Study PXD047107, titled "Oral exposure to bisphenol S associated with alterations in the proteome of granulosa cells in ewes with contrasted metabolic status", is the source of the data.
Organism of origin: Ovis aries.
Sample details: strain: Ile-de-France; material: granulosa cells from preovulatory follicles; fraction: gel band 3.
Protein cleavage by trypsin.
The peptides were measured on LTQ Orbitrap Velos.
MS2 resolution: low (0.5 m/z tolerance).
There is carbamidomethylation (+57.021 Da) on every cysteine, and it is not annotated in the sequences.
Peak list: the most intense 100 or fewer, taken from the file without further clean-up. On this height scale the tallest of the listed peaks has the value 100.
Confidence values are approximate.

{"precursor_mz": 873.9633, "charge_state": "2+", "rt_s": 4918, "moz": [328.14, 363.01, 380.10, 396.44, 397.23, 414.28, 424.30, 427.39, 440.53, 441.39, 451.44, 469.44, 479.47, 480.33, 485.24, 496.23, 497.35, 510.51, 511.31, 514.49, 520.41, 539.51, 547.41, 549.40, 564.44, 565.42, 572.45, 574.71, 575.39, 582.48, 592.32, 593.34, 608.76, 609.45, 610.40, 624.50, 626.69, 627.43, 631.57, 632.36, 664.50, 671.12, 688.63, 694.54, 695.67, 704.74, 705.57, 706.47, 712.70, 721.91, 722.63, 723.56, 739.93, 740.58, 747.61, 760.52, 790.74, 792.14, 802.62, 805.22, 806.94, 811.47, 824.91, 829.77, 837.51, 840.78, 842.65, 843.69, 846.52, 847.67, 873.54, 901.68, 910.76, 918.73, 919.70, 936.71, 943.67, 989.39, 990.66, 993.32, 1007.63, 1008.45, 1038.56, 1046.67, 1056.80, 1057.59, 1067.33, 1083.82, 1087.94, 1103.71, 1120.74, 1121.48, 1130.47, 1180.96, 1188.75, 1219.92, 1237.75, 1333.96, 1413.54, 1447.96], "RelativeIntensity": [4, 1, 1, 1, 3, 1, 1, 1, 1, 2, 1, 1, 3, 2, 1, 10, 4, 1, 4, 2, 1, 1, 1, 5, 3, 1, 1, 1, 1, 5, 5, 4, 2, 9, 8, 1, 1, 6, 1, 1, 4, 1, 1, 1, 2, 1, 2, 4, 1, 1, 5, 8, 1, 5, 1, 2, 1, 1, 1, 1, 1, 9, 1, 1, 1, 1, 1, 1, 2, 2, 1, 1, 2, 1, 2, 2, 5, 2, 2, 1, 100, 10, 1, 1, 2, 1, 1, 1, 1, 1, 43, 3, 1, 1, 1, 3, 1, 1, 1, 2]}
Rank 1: ISVNNVLPVFDNLM[Oxidation]R
Confidence: 99%
Molecular formula: C77H127N21O23S
Calculated monoisotopic mass: 1745.9134 Da
Mass error: -0.8 ppm
Matched intensity: 60%
Bond coverage: 6 of 14
Identified fragments: 397.23 = b4-NH3; 511.31 = b5-NH3; 549.40 = y4; 609.45 = b6-H2O; 627.43 = b6; 664.50 = y5; 722.63 = b7-H2O; 723.56 = b7-NH3; 740.58 = b7; 811.47 = y6; 936.71 = b9; 1007.63 = y8; 1008.45 = y8 isotope; 1120.74 = y9; 1219.92 = y10